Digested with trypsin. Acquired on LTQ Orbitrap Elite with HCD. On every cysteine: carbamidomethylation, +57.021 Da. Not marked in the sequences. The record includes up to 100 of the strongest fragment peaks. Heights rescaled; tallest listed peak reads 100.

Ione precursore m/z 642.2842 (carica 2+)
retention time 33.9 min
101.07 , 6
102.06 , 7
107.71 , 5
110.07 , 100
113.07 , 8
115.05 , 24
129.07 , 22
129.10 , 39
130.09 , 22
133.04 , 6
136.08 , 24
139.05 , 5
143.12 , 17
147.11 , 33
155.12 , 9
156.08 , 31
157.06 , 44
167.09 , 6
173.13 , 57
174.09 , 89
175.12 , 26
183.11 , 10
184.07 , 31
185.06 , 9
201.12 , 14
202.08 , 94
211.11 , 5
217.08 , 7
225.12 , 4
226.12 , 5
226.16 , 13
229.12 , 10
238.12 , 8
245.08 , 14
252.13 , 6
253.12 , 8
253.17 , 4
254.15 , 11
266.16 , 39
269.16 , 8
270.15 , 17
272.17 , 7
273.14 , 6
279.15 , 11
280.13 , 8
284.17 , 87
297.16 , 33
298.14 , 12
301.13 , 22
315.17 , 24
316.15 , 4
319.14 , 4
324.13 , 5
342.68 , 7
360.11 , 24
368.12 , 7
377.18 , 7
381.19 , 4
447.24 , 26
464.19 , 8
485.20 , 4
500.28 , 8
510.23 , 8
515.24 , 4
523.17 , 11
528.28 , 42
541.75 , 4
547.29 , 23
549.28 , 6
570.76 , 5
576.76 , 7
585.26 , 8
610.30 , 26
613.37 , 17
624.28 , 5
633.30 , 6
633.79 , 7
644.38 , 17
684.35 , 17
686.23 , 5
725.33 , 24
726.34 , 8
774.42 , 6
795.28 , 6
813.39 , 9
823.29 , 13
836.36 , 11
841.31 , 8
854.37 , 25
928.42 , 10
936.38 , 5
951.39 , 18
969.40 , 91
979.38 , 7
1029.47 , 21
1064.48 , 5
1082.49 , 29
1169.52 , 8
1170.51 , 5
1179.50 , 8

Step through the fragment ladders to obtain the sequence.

Precursor m/z 642.2842 at 2+ works out to 1282.554 Da neutral mass.

y ladder, starting at 19.018 for water plus a proton, read from the C-terminus:
y1 147.11: +128.09 = K
y2 284.17: +137.06 = H
y3 447.24: +163.07 = Y
y4 610.30: +163.06 = Y
y5 725.33: +115.03 = D
y6 854.37: +129.04 = E
y7 969.40: +115.03 = D
y8 1082.49: +113.09 = L/I
y9 1169.52: +87.03 = S
Remainder from the last y ion to MH+: 114.04 = N

From the N-terminus, the b series, with one proton (1.007) as its origin:
b2 202.08: +201.07 = a mass that would fit N + S
b3 315.17: +113.09 = L/I

The assignment is NSIDEDYYHK, and calculation gives its mass as 1282.547 Da. Telling L from I takes more than these masses.

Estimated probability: 0.99
Fragment ions:
mz,ion
147.11,y1
284.17,y2
447.24,y3
610.30,y4
725.33,y5
854.37,y6
969.40,y7
485.20,y7^2
1082.49,y8
541.75,y8^2
1169.52,y9
585.26,y9^2
202.08,b2
315.17,b3
129.10,y1-H2O
130.09,y1-NH3
266.16,y2-H2O
836.36,y6-H2O
951.39,y7-H2O
1064.48,y8-H2O
184.07,b2-H2O
185.06,b2-NH3
297.16,b3-H2O
298.14,b3-NH3
174.09,a2
173.13,int. SI-CO
183.11,int. SI-H2O
201.12,int. SI
217.08,int. DE-CO
229.12,int. ID
245.08,int. DE
273.14,int. YH-CO
301.13,int. YH
316.15,int. SID
360.11,int. DED
464.19,int. YYH
523.17,int. DEDY
102.06,imm(E)
110.07,imm(H)
136.08,imm(Y)